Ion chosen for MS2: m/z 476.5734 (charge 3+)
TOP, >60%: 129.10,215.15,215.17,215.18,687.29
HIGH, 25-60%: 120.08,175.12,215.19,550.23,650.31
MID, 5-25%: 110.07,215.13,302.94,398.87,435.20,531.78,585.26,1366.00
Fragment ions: 175.12 [y(1)], 435.20 [y(3)], 550.23 [y(4)], 687.29 [y(5)], 650.31 [y(10)++], 585.26 [y(9)-NH3++], 110.07 [imm. H]
Rank 1: KLQDQKHDMER
Reliability: 99%
Mods: none; Calculated monoisotopic mass: 1426.6987 Da; Precursor error: -0.2 ppm; Backbone bonds with an ion: 5 of 10; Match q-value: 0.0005; Measured neutral mass: 1426.698 Da; Stretches of unproven order: L2-K6, M9-E10

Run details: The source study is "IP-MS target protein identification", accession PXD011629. Sample conditions: material: SDS-PAGE gel band of immunoprecipitate; treatment: immunoprecipitation with monoclonal antibody; extract: antibody pull-down, in-gel digest. Protease used: trypsin. Frag. method: HCD.